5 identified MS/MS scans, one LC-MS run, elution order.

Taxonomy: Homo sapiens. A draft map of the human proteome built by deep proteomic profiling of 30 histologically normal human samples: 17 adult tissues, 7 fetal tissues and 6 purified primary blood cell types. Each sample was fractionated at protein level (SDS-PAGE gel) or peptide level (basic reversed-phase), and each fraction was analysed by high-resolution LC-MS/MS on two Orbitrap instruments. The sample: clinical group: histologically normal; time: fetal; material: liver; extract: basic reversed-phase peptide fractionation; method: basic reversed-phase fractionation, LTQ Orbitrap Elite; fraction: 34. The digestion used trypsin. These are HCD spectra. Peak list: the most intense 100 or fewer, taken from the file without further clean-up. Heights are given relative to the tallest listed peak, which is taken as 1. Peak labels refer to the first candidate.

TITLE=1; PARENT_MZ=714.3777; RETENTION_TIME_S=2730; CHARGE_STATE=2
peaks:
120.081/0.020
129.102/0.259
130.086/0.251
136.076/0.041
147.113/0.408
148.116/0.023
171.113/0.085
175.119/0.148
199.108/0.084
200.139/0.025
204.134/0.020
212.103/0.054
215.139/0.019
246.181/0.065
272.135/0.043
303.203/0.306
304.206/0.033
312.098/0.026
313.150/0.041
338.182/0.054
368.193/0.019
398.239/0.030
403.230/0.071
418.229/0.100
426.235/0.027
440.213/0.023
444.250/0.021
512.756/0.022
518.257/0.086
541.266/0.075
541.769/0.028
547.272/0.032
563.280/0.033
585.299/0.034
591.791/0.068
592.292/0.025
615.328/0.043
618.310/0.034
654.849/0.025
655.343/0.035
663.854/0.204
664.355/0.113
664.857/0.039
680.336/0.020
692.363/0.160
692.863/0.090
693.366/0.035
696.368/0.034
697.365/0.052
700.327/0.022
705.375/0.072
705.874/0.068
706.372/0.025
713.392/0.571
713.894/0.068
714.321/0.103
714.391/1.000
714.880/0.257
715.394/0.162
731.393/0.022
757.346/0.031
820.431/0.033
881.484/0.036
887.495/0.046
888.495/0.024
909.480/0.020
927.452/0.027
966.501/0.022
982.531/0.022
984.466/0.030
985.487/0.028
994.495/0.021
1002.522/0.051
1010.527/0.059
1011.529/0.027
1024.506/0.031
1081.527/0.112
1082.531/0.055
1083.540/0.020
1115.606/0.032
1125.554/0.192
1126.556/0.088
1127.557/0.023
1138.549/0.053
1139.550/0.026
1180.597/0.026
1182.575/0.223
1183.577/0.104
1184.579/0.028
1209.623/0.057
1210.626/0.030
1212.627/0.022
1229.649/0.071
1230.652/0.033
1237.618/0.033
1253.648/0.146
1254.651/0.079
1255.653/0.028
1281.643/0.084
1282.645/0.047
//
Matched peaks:
ion	m/z
y1 +K	147.113
y2 +V	246.181
y3 +G	303.203
y4 +D	418.229
y5 +E	547.272
y6 +A	618.310
y7 +L	731.393
y8 +R	887.495
y8++	444.250
y9 +D	1002.522
y10 +I	1115.606
y11 +N	1229.649
y11++	615.328
y12++ +P	663.854
b2 +TP	199.108
b3 +N	313.150
b4 +I	426.235
b5 +D	541.266
b6 +R	697.365
b8 +LA	881.484
b9 +E	1010.527
b10 +D	1125.554
b10++	563.280
b11 +G	1182.575
b11++	591.791
b12 +V	1281.643
y1-H2O	129.102
y1-NH3	130.086
y9-NH3	985.487
y11-NH3	1212.627
y12-H2O++	654.849
y12-NH3++	655.343
b6-NH3	680.336
a2	171.113
a4	398.239
a9	982.531
a12	1253.648
precursor-H2O++	705.375
internal-PN	212.103
internal-DR	272.135
internal-PNID	440.213
y1 13C	148.116
y3 13C	304.206
b11++ 13C	592.292
y12++ 13C	664.355
y12++ 13C2	664.857
precursor-H2O++ 13C	705.874
precursor-H2O++ 13C2	706.372
y8 13C	888.495
b9 13C	1011.529
b10 13C	1126.556
b10 13C2	1127.557
b11 13C	1183.577
b11 13C2	1184.579
y11 13C	1230.652
a12 13C	1254.651
a12 13C2	1255.653
b12 13C	1282.645
Sequences that fit: {"TPNIDRLAEDGVK": "confident"}
Modified residues: none
Elemental formula: C60H102N18O22
Precursor error: -0.5 ppm
Protein match: Arylsulfatase L (ARSL, P51690)
Order not fixed by the main ion series: none

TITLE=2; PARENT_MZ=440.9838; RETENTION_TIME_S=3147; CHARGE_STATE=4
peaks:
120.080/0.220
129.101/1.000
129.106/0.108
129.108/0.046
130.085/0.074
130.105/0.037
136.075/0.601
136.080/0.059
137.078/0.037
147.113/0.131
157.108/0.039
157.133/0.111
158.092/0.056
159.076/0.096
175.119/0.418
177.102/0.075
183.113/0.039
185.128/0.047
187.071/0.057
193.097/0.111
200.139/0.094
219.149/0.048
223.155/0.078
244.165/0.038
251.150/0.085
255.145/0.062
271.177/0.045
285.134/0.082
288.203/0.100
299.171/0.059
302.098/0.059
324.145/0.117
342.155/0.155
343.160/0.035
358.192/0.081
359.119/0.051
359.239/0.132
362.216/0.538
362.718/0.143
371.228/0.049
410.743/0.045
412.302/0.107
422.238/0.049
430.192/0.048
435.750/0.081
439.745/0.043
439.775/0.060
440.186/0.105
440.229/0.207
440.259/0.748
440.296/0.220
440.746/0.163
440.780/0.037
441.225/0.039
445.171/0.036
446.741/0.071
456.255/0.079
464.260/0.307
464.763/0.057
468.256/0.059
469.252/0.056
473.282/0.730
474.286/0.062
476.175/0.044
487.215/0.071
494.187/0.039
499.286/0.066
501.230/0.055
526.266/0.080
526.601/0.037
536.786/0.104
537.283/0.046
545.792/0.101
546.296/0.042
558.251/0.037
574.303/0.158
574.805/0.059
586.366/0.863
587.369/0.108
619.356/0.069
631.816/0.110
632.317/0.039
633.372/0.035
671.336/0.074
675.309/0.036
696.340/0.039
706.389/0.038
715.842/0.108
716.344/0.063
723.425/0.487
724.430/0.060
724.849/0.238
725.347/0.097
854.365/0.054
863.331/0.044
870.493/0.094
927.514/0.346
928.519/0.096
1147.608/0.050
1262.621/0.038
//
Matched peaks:
ion	m/z
y1 +R	175.119
y2 +I	288.203
y3 +A	359.239
y4 +N	473.282
y5 +L	586.366
y6 +H	723.425
y6++	362.216
y7 +F	870.493
y7++	435.750
y8 +G	927.514
y8++	464.260
y9++ +Y	545.792
y10 +G	1147.608
y10++	574.303
y11 +N(+0.98)	1262.621
y11++	631.816
y12++ +E	696.340
y13++ +G	724.849
y14+++ +K	526.266
b2 +LA	185.128
b5 +KGE	499.286
b7 +N(+0.98)G	671.336
y1-H2O	157.108
y1-NH3	158.092
y2-NH3	271.177
y4-NH3	456.255
y13-H2O++	715.842
a2	157.133
internal-GE-CO	159.076
internal-GE	187.071
internal-AK	200.139
internal-HL-CO	223.155
internal-HL	251.150
internal-FH	285.134
internal-LNA	299.171
internal-GEN(+0.98)	302.098
internal-GFH	342.155
internal-GEN(+0.98)G	359.119
internal-KGEN(+0.98)	430.192
F immonium	120.080
Y immonium	136.075
Y immonium 13C	137.078
internal-GFH 13C	343.160
y6++ 13C	362.718
y8++ 13C	464.763
y4 13C	474.286
y14+++ 13C	526.601
y9++ 13C	546.296
y10++ 13C	574.805
y5 13C	587.369
y11++ 13C	632.317
y13-H2O++ 13C	716.344
y6 13C	724.430
y13++ 13C	725.347
y8 13C	928.519
Sequences that fit: {"LAKGEN(+0.98)GYGFHLNAIR": "confident"}
Modified residues: deamidation on N6
Elemental formula: C79H121N23O23
Precursor error: +3.1 ppm
Order not fixed by the main ion series: L1-A2

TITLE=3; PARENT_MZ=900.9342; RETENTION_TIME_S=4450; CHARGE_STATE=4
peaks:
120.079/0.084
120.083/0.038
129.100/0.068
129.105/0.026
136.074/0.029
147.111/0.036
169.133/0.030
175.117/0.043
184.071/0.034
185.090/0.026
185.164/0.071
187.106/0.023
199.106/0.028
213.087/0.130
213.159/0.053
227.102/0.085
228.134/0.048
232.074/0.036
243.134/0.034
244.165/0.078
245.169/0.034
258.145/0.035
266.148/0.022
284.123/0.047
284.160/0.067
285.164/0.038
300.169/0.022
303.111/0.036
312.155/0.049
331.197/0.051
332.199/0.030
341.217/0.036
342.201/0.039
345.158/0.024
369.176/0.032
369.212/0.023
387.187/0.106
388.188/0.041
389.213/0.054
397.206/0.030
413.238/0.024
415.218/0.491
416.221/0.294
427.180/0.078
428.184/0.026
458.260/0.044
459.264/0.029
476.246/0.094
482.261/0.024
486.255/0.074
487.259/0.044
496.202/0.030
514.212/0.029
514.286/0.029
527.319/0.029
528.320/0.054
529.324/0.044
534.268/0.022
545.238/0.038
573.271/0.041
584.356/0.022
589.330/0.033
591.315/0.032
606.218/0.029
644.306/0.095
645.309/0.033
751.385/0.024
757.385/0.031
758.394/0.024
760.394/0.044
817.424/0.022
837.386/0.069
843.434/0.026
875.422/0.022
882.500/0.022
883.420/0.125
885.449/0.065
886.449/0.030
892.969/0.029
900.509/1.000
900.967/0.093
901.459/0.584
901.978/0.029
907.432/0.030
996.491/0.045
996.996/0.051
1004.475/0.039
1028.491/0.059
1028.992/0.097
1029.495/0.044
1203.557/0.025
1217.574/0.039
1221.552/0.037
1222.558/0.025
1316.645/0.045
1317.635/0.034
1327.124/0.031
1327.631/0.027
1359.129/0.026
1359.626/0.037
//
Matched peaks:
ion	m/z
y1 +K	147.111
y4 +GGQ	389.213
y5 +S	476.246
y6 +L	589.330
y9 +GM(+15.99)N	907.432
y12 +GEQ	1221.552
y20++	1028.491
b2 +VL	213.159
b3 +E	342.201
b4 +A	413.238
b5 +C(+57.02)	573.271
b6 +A	644.306
b7 +L	757.385
b8 +Q	885.449
y2-NH3	258.145
y9-CH4SO	843.434
y20-CH4SO++	996.491
a2	185.164
internal-PEG	284.123
internal-AC(+57.02)A	303.111
internal-PDV	312.155
internal-C(+57.02)AL	345.158
internal-SIGE	387.187
internal-PEGI	397.206
internal-PDVD	427.180
internal-PDVDS	514.212
internal-PEGIH	534.268
F immonium	120.079
internal-SIGE 13C	388.188
internal-PDVD 13C	428.184
b6 13C	645.309
b7 13C	758.394
b8 13C	886.449
y20-CH4SO++ 13C	996.996
y20++ 13C	1028.992
y20++ 13C2	1029.495
y12 13C	1222.558
Sequences that fit: {"VLEAC(+57.02)ALQPDVDSFPEGIHTSIGEQGM(+15.99)NLSGGQK": "confident"}
Modified residues: carbamidomethylation on C5 and oxidation on M27
Elemental formula: C152H242N42O55S2
Precursor error: +5.7 ppm
Protein match: ATP-binding cassette sub-family C member 6 (ABCC6, O95255)
Order not fixed by the main ion series: V1-L2, P9-F14, P15-I22, G23-Q25, G26-N28, G31-Q33

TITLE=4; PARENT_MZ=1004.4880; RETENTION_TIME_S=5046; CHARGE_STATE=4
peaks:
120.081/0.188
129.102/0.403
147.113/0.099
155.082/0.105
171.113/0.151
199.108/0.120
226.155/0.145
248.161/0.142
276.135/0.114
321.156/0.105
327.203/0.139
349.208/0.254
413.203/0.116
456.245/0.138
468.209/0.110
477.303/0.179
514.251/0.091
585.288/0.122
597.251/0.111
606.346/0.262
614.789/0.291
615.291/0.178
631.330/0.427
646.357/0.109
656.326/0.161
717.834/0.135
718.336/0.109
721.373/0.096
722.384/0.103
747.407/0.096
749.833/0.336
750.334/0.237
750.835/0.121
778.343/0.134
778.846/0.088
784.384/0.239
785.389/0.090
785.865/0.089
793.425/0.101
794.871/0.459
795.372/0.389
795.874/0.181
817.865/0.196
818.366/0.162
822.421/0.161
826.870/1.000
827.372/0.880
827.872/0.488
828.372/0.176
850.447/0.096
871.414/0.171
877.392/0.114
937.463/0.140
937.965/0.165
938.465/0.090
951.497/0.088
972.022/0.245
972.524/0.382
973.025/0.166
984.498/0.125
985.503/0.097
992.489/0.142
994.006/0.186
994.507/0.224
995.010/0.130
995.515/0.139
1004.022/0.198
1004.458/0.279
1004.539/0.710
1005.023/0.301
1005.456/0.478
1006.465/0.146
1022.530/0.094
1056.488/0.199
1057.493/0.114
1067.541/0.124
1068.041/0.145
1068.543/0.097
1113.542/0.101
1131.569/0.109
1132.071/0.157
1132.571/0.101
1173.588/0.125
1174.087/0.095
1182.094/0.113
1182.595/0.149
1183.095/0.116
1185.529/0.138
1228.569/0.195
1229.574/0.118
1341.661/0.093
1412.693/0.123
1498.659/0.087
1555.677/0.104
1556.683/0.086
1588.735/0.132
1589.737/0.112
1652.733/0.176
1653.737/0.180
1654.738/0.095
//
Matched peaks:
ion	m/z
y1 +K	147.113
y2 +T	248.161
y3 +T	349.208
y4 +K	477.303
y5 +E	606.346
y6 +D	721.373
y7 +T	822.421
y9 +SM(+15.99)	1056.488
y10 +E	1185.529
y13 +PSE	1498.659
y13++	749.833
y14 +G	1555.677
y14++	778.343
y15 +P	1652.733
y15++	826.870
y16++ +T	877.392
b2 +TP	199.108
b3 +K	327.203
b4 +E	456.245
b5 +E	585.288
b6 +A	656.326
b7 +Q	784.384
b8 +S	871.414
b9 +L	984.498
b10 +E	1113.542
b11 +D	1228.569
b11++	614.789
b12 +L	1341.661
b13 +A	1412.693
b17++	937.463
b18++ +L	994.006
b19++ +F	1067.541
b20++ +Q	1131.569
b21++ +T	1182.094
y1-H2O	129.102
y9-CH4SO	992.489
y13-CH4SO++	717.834
y15-CH4SO++	794.871
y15-H2O++	817.865
b29-NH3++	1588.735
a2	171.113
internal-PG	155.082
internal-PK	226.155
internal-FQ	276.135
internal-PGPSE	468.209
internal-PGPSEE	597.251
F immonium	120.081
b11++ 13C	615.291
y13-CH4SO++ 13C	718.336
y13++ 13C	750.334
y13++ 13C2	750.835
y14++ 13C	778.846
b7 13C	785.389
y15-CH4SO++ 13C	795.372
y15-CH4SO++ 13C2	795.874
y15-H2O++ 13C	818.366
y15++ 13C	827.372
y15++ 13C2	827.872
y15++ 13C3	828.372
b17++ 13C	937.965
b17++ 13C2	938.465
b9 13C	985.503
b18++ 13C	994.507
b18++ 13C2	995.010
b18++ 13C3	995.515
y9 13C	1057.493
b19++ 13C	1068.041
b19++ 13C2	1068.543
b20++ 13C	1132.071
b20++ 13C2	1132.571
b21++ 13C	1182.595
b21++ 13C2	1183.095
b11 13C	1229.574
y14 13C	1556.683
y15 13C	1653.737
y15 13C2	1654.738
Sequences that fit: {"TPKEEAQSLEDLAGFKELFQTPGPSEESM(+15.99)TDEKTTK": "confident"}
Modified residues: oxidation on M29
Elemental formula: C172H272N42O66S
Precursor error: +7.2 ppm
Protein match: Proliferation marker protein Ki-67 (MKI67, P46013)
Order not fixed by the main ion series: T1-P2, G14-E17, P24-E26, S28-M29

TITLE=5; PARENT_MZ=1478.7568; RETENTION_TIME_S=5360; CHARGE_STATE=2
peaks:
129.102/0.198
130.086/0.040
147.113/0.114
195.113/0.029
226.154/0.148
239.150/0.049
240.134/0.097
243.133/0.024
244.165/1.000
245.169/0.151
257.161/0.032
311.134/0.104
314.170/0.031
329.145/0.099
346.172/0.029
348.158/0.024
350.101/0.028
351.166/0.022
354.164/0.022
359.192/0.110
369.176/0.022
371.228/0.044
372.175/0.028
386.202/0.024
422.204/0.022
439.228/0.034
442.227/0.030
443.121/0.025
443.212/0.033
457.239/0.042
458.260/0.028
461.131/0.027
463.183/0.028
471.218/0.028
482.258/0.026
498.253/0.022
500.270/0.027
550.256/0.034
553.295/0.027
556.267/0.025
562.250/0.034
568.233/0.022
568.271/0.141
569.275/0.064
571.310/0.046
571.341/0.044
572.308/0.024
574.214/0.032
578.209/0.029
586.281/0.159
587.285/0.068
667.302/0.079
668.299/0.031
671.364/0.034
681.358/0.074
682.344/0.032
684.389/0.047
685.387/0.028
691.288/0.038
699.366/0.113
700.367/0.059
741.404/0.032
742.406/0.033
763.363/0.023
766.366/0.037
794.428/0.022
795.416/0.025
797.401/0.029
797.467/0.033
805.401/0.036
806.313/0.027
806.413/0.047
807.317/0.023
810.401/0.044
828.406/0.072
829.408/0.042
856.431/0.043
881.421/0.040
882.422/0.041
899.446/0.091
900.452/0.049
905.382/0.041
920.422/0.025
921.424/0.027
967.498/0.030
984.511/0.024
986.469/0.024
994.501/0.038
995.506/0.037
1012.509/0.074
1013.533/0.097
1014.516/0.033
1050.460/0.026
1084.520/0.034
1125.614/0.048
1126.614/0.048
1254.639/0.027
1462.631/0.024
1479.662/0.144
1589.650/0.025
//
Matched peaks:
ion	m/z
y1 +K	147.113
y2 +P	244.165
y3 +D	359.192
y4 +V	458.260
y5 +L	571.341
b3 +EAQ	329.145
b4 +K	457.239
b5 +E	586.281
b6 +L	699.366
b7 +E	828.406
b8 +A	899.446
b10 +LI	1125.614
y1-H2O	129.102
y1-NH3	130.086
y2-H2O	226.154
b3-H2O	311.134
b4-H2O	439.228
b5-H2O	568.271
b6-H2O	681.358
b6-NH3	682.344
b7-H2O	810.401
b8-NH3	882.422
internal-EL	243.133
internal-QK	257.161
internal-LEA	314.170
internal-SM(+15.99)L	348.158
internal-DSM(+15.99)	350.101
internal-ELE-H2O	354.164
internal-KEL	371.228
internal-ELE	372.175
internal-QKE	386.202
internal-LDNV	442.227
internal-ELEA	443.212
internal-DSM(+15.99)L	463.183
internal-QNLD	471.218
internal-KELE	500.270
y2 13C	245.169
b5-H2O 13C	569.275
b5 13C	587.285
b6 13C	700.367
b7 13C	829.408
b8 13C	900.452
b10 13C	1126.614
Sequences that fit: {"EAQKELEALIQNLDNVVEDSM(+15.99)LVDPK": "confident"}
Modified residues: oxidation on M21
Elemental formula: C126H210N32O47S
Precursor error: +8.2 ppm
Protein match: Vigilin (HDLBP, Q00341)
Order not fixed by the main ion series: E1-Q3, Q11-M21